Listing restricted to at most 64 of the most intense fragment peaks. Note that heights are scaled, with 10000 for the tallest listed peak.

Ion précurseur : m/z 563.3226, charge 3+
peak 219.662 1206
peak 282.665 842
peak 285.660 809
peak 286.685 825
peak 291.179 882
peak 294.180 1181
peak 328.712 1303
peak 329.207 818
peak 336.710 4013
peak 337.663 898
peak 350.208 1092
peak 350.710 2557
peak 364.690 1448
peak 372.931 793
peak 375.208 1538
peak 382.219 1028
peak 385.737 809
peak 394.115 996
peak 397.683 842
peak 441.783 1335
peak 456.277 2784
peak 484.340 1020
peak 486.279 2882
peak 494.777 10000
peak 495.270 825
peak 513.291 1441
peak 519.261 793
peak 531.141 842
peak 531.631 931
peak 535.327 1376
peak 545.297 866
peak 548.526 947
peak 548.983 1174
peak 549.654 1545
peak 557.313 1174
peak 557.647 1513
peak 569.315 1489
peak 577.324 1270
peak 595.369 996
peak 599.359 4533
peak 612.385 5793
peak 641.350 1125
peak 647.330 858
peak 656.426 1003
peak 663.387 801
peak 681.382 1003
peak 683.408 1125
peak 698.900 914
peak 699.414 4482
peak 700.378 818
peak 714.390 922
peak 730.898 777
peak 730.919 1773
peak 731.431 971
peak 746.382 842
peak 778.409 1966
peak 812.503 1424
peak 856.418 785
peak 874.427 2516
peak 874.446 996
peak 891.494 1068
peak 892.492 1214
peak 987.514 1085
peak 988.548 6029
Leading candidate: SRNKLTPLDQQLFK 0.99
Error: +2.5 ppm | Matched intensity: 41% | Bonds covered: 9 of 13 | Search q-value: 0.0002 | Protein match: Glycine N-acyltransferase-like protein Keg1 (Keg1, Q9DCY0) | Species: Mus musculus | Measured neutral mass: 1686.946 Da | Order not shown by the fragments: S1-K4, F13-K14
Peak identities: y8++ at 494.78, y8 at 988.55, b5 at 599.36, b4 at 486.28, b6++ at 350.71, y6 at 778.41, p-NH3+++ at 557.65, b9++ at 513.29, y4 at 535.33, b10++ at 577.32, y7 13C at 892.49, y2 at 294.18, p-H2O+++ at 557.31, b11++ at 641.35, y7 at 891.49, y12-NH3++ at 714.39, b5-H2O++ at 291.18, y9++ at 545.30, y5 at 663.39

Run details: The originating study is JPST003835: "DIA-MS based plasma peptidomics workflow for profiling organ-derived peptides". Sample organism: Mus musculus. The study builds a DIA-MS peptidomics workflow for mouse plasma, using organ-derived peptides to make empirical spectral libraries. Peptide extracts from plasma and eleven organs were acquired by DDA and DIA, used to build libraries, and then applied to plasma DIA data. Take into account that no protease digestion was applied to these peptides. Tandem mass spectra were obtained on timsTOF HT.